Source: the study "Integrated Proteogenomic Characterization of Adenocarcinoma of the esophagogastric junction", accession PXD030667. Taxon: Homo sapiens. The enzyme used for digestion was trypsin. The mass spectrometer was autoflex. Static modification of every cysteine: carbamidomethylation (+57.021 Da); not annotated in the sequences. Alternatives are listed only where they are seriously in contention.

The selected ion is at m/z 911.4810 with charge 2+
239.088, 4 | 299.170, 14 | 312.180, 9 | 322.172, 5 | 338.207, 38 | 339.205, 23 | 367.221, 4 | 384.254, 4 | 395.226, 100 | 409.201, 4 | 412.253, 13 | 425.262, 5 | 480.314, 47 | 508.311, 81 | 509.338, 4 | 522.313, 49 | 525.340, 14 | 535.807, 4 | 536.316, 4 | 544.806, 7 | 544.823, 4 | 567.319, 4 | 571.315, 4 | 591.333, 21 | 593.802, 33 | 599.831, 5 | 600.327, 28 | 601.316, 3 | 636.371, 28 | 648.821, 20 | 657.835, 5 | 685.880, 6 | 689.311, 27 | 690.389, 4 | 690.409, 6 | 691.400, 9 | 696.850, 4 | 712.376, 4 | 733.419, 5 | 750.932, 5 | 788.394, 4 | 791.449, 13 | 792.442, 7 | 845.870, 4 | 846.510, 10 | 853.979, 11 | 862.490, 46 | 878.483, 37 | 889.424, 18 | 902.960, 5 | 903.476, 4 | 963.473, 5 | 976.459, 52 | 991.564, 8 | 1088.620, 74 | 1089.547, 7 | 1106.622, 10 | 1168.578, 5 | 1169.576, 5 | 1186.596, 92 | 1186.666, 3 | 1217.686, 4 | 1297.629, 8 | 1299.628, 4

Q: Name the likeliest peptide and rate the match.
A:
1) (pyro)-QLLGLQPISTVS(ph)PLHR, probability 99%

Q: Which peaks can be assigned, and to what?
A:
299.170,int(GLQ)
312.180,y2
338.207,b3
395.226,b4
412.253,int(LGLQ)
425.262,y3
480.314,a5
508.311,b5
522.313,y4
544.823,y10-H3PO4++
591.333,y5-H3PO4
593.802,y10++
636.371,b6
648.821,y11-H2O++
657.835,y11++
689.311,y5
690.409,y6-H3PO4
733.419,b7
788.394,y6
791.449,y7-H3PO4
846.510,b8
862.490,precursor-H3PO4++
878.483,y8-H3PO4
889.424,y7
902.960,precursor-NH3++
976.459,y8
991.564,y9-H3PO4
1088.620,y10-H3PO4
1089.547,y9
1168.578,y10-H2O
1169.576,y10-NH3
1186.596,y10
1297.629,y11-NH3

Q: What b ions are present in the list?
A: b3, b4, b5, b6, b7 and b8.